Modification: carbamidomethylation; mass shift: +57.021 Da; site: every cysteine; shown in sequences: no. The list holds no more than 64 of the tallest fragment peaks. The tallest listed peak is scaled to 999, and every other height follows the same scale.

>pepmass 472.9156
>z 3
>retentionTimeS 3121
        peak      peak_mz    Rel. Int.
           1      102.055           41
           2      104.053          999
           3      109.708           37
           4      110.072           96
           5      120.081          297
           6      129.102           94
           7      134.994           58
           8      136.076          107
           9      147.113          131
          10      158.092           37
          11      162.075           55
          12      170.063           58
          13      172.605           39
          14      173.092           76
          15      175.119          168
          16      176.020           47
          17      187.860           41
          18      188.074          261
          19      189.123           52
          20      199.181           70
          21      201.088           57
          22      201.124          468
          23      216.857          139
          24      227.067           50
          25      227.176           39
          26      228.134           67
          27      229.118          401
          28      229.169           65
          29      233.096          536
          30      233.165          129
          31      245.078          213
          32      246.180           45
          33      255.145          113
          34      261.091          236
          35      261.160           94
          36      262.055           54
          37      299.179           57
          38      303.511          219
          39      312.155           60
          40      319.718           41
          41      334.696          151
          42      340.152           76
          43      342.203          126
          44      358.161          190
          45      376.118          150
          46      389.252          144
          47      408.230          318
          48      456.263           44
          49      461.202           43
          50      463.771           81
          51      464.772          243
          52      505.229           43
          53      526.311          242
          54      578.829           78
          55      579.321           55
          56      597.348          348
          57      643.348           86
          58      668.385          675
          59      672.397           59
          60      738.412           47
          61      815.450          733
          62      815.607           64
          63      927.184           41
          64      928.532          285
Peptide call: MEDILFAAHTLR, probability 99%
Modifications: none; Molecular formula: C63H101N17O18S; Error: +1.3 ppm; Bond coverage: 10 of 11; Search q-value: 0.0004; Observed mass: 1415.725 Da; Order not fixed by the main ion series: T10-L11
Explained peaks:
102.055 immonium E
104.053 immonium M
110.072 immonium H
120.081 immonium F
158.092 y1-17
175.119 y1
199.181 internal IL-28
201.124 internal DI-28
227.067 internal ED-18
227.176 internal IL
229.118 internal DI
233.096 a2
233.165 internal LF-28
245.078 internal ED
255.145 y4-17^2
261.091 b2
261.160 internal LF
299.179 y5^2
334.696 y6^2
340.152 internal EDI-18
342.203 internal DIL
358.161 internal EDI
376.118 b3
389.252 y3
408.230 y7^2
456.263 y8-17^2
464.772 y8^2
526.311 y4
578.829 y10^2
597.348 y5
643.348 y11^2
668.385 y6
815.450 y7
928.532 y8

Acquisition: This sample is of Cohnella sp. origin. Sample conditions: strain: 56 VKM B-36720; genome: JAZDQE000000000; material: culture supernatant (secretome); extract: in-gel tryptic digest. Digestion of the proteins employed trypsin. Spectra were acquired by HCD fragmentation; the instrument was Q Exactive HF.